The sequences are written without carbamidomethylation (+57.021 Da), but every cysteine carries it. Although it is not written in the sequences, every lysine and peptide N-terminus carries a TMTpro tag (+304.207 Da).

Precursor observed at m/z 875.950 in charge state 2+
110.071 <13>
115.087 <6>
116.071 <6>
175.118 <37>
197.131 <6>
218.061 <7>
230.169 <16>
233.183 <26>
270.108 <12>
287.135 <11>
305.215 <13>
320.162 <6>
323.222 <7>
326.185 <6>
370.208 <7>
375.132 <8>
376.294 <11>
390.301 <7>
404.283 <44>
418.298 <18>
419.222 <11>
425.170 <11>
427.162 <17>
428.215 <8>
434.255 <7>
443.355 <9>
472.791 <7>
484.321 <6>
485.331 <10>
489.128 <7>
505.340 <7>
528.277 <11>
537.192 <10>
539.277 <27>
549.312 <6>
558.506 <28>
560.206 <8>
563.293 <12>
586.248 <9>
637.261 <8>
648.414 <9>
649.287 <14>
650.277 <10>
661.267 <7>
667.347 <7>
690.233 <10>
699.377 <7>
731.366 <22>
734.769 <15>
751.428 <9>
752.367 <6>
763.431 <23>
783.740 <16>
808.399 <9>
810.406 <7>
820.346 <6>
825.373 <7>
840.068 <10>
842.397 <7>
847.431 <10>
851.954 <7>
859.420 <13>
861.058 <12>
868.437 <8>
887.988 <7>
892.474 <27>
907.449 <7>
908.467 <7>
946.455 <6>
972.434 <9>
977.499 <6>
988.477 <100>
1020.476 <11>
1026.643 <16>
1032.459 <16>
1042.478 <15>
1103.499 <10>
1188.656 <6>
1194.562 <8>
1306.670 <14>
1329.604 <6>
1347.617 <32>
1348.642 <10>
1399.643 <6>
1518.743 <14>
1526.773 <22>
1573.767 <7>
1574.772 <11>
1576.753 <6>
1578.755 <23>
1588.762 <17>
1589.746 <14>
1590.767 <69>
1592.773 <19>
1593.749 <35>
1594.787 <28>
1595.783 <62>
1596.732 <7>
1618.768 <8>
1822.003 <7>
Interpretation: VMLDEQGEQLER [almost certain, 99%]
Modified residues: only the fixed ones
Chemical formula: C67[13C]7H124N18[15N]2O26S
Calculated monoisotopic mass: 1749.8892 Da
Matched intensity: 28%
Bond coverage: 6 of 11
Protein's organism: Homo sapiens
Measured neutral mass: 1749.885 Da
Cleavage: one end was not made by the enzyme
Residues whose order the peaks leave open: M2-L3, G7-E11
Fragment assignments:
y1 175.118
y6 731.366
y7 859.420
y8 988.477
y9 1103.499
y11 1347.617
b1 404.283
b3 648.414
b4 763.431
b5 892.474
y2-NH3 287.135
y4-NH3 528.277
y7-NH3 842.397
y11-H2O 1329.604
a1 376.294
internal GEQL 428.215
intact tag 305.215

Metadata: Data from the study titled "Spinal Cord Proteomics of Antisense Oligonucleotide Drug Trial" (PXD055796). The sample originates from Homo sapiens. The proteins underwent trypsin digestion. MS instrument: Orbitrap Astral | fragmentation: HCD.